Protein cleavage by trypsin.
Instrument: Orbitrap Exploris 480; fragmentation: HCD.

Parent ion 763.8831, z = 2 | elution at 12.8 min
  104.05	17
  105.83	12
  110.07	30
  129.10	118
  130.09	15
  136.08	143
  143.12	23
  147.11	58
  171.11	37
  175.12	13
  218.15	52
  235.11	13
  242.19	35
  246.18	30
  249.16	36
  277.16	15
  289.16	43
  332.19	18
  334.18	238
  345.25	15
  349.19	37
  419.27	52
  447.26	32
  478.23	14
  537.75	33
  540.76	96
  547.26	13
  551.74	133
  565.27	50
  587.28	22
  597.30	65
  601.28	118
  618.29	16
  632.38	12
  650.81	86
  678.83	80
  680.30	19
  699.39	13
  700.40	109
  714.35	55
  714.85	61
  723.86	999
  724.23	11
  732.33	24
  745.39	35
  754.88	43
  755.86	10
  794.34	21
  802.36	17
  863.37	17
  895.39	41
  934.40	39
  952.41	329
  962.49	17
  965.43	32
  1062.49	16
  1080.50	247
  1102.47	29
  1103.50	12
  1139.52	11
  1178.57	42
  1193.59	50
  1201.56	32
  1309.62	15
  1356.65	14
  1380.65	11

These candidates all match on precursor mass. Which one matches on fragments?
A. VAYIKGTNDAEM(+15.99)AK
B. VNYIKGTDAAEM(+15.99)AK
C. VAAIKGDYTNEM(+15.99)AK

Candidate A: VAYIKGTNDAEM(+15.99)AK. Per candidate, the matched b and y ions number 21 for A, 7 for B and 8 for C.

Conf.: near certain, 99%
Assignments: immonium M = 104.05, y1-H2O = 129.10, y1-NH3 = 130.09, immonium Y = 136.08, a2 = 143.12, y1 = 147.11, b2 = 171.11, y2 = 218.15, internal AY = 235.11, internal IK = 242.19, internal YI-CO = 249.16, internal YI = 277.16, b3 = 334.18, a4 = 419.27, b4 = 447.26, y10++ = 540.76, y5-H2O = 547.26, y5 = 565.27, y11++ = 597.30, b6 = 632.38, y12++ = 678.83, y6 = 680.30, y13++ = 714.35, y13++ isotope = 714.85, p-H2O++ = 754.88, y7 = 794.34, y8 = 895.39, y9-H2O = 934.40, y9 = 952.41, b9 = 962.49, y10-H2O = 1062.49, y10 = 1080.50, y11 = 1193.59, b12 = 1309.62, y12 = 1356.65, b13 = 1380.65